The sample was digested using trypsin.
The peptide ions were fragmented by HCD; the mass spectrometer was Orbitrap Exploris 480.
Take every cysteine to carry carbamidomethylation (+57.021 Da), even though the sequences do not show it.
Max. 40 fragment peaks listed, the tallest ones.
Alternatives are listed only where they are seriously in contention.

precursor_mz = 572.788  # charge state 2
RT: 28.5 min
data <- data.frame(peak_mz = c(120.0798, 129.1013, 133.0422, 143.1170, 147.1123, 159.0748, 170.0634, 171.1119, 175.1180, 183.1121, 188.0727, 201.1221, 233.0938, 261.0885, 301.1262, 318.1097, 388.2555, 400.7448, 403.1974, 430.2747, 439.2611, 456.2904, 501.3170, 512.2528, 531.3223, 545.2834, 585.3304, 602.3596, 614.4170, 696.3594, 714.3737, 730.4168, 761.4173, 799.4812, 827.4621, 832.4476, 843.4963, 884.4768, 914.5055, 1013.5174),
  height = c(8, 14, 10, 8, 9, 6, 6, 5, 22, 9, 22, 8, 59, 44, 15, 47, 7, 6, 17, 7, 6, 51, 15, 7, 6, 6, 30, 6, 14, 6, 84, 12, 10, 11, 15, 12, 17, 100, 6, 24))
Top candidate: MEGIEEPLAR (high, 99%)
Modifications: none; Elemental formula: C48H81N13O17S; Explained intensity: 65%; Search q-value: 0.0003; Observed mass: 1143.561 Da; Order not fixed by the main ion series: P7-A9
Fragment ions: 143.1170 (internal GI-CO) | 171.1119 (internal GI) | 175.1180 (y1+) | 233.0938 (a2+) | 261.0885 (b2+) | 318.1097 (b3+) | 439.2611 (y4-NH3+) | 456.2904 (y4+) | 585.3304 (y5+) | 696.3594 (y6-H2O+) | 714.3737 (y6+) | 827.4621 (y7+) | 884.4768 (y8+) | 1013.5174 (y9+)